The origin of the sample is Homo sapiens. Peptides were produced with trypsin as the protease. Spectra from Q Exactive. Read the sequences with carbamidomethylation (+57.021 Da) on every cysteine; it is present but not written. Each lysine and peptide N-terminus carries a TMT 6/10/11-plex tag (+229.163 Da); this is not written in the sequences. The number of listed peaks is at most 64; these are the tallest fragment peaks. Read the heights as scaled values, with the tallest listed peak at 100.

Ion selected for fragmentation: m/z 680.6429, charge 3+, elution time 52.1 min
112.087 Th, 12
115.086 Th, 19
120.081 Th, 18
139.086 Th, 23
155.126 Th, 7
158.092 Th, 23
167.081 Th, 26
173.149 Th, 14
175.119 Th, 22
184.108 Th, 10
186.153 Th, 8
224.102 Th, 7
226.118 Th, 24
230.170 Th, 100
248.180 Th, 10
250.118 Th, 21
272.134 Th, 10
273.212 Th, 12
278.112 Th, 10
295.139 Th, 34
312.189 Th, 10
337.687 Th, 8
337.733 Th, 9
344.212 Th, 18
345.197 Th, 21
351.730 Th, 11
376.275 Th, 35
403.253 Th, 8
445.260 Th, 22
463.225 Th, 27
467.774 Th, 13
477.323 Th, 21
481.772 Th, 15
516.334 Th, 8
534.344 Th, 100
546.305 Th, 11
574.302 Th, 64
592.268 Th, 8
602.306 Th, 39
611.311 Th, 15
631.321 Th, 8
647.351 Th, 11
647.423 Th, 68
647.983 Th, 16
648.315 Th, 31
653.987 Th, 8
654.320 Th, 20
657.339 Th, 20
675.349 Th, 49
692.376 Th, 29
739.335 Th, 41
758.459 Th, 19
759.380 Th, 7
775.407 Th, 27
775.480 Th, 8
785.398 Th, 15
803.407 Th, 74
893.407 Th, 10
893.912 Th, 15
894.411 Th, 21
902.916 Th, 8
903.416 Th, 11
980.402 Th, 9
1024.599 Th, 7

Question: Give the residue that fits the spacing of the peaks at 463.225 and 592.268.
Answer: Gap 129.043: glutamate (E), residue mass 129.043.

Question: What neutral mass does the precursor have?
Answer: 2038.907 Da, calculated as (m/z − 1.00728) × 3.

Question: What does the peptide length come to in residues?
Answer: A total of 14 residues.

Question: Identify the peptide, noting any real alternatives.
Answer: DKMEGS(+79.97)DFESSGGR
P(correct): 99%

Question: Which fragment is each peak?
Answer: 112.087 (immonium R-17) | 120.081 (immonium F) | 158.092 (y1-17) | 175.119 (y1) | 230.170 (intact tag) | 272.134 (y3-17) | 345.197 (b1) | 351.730 (b2^2+) | 463.225 (y5) | 481.772 (b4^2+) | 592.268 (y6) | 602.306 (b7-98^2+) | 647.983 (prec-98^3+) | 648.315 (prec-98^3+ isotope) | 739.335 (y7) | 980.402 (y10-98)